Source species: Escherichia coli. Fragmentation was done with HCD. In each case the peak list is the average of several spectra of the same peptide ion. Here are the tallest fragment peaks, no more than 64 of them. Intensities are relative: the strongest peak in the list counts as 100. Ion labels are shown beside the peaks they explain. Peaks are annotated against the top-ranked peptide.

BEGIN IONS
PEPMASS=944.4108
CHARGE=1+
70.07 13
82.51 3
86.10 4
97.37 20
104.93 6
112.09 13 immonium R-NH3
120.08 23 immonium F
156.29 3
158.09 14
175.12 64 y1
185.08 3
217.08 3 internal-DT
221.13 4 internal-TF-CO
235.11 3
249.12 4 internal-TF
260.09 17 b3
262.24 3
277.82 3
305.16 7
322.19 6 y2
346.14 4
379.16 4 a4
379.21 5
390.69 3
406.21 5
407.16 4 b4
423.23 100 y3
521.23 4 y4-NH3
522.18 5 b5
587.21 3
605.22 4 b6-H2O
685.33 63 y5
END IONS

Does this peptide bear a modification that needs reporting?
Nope.

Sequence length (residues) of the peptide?
It contains 8 residues.

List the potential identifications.
SGDFDTFR (almost certain, 99%)